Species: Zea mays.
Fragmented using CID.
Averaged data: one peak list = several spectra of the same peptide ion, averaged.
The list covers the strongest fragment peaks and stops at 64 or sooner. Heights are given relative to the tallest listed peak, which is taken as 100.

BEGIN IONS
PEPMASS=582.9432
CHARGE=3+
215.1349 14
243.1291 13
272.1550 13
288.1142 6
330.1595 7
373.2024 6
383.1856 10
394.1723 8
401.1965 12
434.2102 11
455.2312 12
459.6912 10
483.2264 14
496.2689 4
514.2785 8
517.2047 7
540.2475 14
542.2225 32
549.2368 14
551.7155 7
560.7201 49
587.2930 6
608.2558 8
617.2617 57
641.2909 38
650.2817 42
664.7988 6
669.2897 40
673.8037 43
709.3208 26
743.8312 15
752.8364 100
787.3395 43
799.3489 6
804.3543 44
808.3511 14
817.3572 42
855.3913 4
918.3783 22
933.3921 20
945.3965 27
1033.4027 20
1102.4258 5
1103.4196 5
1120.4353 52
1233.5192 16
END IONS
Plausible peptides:
1) LESALISDMHTDC[+57.0215]VR (confidence 99%)
Modified residues: carbamidomethylation on C13; Monoisotopic mass: 1745.8077 Da; Share of listed intensity explained: 74%; Cleavages seen: 12 of 14; Order not shown by the fragments: C13-R15
Assignments:
215.1349 a2
243.1291 b2
272.1550 SAL internal
288.1142 ESA internal
330.1595 b3
373.2024 a4
383.1856 b4-18
394.1723 y6^2+
401.1965 b4
434.2102 y3
459.6912 y7^2+
496.2689 b5-18
514.2785 b5
517.2047 y8^2+
549.2368 y4
551.7155 y9-18^2+
560.7201 y9^2+
608.2558 y10-18^2+
617.2617 y10^2+
650.2817 y5
664.7988 y11-18^2+
673.8037 y11^2+
709.3208 y12^2+
743.8312 y13-18^2+
752.8364 y13^2+
787.3395 y6
808.3511 y14-18^2+
817.3572 y14^2+
918.3783 y7
1033.4027 y8
1102.4258 y9-18
1103.4196 y9-18 M+1
1120.4353 y9
1233.5192 y10